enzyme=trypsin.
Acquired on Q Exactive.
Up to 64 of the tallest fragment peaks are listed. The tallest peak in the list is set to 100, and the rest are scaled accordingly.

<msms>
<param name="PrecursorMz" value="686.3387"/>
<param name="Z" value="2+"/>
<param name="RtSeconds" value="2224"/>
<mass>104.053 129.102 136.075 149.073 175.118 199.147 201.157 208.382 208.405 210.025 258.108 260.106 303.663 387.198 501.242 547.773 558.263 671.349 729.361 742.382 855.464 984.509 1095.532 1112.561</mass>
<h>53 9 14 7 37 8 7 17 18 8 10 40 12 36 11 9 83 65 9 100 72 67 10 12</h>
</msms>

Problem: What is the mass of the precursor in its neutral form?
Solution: 1370.663 Da [(m/z − 1.00728) × 2].

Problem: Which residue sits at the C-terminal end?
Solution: Arginine [R].

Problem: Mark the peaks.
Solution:
- 742.382: y7
- 558.263: y5
- 855.464: y8
- 984.509: y9
- 671.349: y6
- 104.053: Imm-M
- 260.106: b3
- 175.118: y1
- 387.198: y3
- 1112.561: y10
- 501.242: y4
- 258.108: internal QE
- 1095.532: y10-NH3

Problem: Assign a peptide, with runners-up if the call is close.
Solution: GAMQELALGNPDR
Est. probability: 0.99